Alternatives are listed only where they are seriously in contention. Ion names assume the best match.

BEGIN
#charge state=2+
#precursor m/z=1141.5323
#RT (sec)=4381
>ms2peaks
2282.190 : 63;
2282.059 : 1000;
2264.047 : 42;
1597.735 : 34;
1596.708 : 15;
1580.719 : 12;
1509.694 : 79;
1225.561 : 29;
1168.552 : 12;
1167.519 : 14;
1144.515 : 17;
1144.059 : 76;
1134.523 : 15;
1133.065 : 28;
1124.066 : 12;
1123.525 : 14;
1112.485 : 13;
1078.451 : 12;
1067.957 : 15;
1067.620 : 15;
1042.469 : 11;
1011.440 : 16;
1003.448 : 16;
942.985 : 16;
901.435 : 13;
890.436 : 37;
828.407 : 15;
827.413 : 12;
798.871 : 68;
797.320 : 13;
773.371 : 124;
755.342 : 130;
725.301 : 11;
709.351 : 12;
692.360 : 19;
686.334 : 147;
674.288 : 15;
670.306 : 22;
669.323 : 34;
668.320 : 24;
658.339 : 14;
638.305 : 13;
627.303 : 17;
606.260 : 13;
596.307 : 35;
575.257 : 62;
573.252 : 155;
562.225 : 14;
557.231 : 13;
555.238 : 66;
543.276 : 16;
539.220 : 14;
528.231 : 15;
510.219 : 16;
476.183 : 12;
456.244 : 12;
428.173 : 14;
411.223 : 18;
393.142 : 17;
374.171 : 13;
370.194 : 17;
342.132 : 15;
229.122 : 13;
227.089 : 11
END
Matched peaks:
m/z 411.223: y3+
m/z 596.307: y5+
m/z 890.436: y7+
m/z 1509.694: y14+
m/z 755.342: y14++
m/z 1596.708: y15+
m/z 798.871: y15++
m/z 573.252: b5+
m/z 686.334: b6+
m/z 773.371: b7+
m/z 342.132: b3-H2O+
m/z 555.238: b5-H2O+
m/z 668.320: b6-H2O+
m/z 658.339: a6+
m/z 2282.059: precursor+
m/z 456.244: internal ENVL
Candidates:
#1 ETENVLSPSTGGGYFFANYTK	90%
PTMs: none
Calculated mass: 2281.0539 Da
Backbone bonds with an ion: 6 of 20
Source protein: prolyl oligopeptidase (SAMN05444388_101632, A0A1M5GZK3)
Observed mass: 2281.050 Da
Order not fixed by the main ion series: E1-V5, P8-Y14, A17-N18, Y19-K21

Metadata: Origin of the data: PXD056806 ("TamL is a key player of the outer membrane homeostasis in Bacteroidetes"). The origin of the sample is Flavobacterium johnsoniae. Experimental condition: medium: CYE medium. The proteins underwent trypsin digestion. Tandem mass spectra were obtained on timsTOF Pro.